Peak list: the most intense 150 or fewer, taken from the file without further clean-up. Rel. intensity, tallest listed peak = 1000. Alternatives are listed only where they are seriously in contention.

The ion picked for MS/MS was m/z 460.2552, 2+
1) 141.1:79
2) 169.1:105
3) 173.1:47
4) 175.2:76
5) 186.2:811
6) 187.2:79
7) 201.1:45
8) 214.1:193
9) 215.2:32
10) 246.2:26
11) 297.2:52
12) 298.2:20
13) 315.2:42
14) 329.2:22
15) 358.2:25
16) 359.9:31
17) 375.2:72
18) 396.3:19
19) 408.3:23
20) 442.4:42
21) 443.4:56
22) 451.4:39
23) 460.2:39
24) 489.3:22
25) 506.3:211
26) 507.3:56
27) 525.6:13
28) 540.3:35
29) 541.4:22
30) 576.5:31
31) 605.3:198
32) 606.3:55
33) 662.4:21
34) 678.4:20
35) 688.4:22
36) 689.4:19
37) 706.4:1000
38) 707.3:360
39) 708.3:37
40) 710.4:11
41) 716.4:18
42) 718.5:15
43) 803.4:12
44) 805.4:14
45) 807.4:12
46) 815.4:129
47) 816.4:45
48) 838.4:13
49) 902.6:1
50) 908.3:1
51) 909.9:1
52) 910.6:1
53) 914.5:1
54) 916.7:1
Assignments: 175.2 y1 +R; 375.2 y3 +SL; 506.3 y4 +M; 605.3 y5 +V; 706.4 y6 +T; 214.1 b2 +NV; 315.2 b3 +T; 358.2 y3-NH3; 489.3 y4-NH3; 688.4 y6-H2O; 297.2 b3-H2O; 396.3 b4-H2O; 186.2 a2; 451.4 p-H2O^2; 507.3 y4+i; 606.3 y5+i; 707.3 y6+i
Peptide call: NVTVMSLR
Confidence: very strong, 99%
Other contenders: nothing close
Mods: none; Formula: C38H70N12O12S; Error: +0.2 ppm; Backbone bonds with an ion: 5 of 7; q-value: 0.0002; Source protein: Leucine-rich repeat-containing protein 7 (Lrrc7, Q80TE7); Position in protein: 346-353; Organism: Mus musculus; Neutral mass: 918.496 Da

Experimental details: Taxonomy: Mus musculus. Conditions of this sample: strain: Swiss; material: brain synaptic membrane fraction; time: postnatal day 15. Proteins were cut into peptides with trypsin. Fragmentation was carried out by HCD, with Orbitrap Fusion as the instrument. Low-resolution MS/MS; allow 0.5 m/z on fragment masses.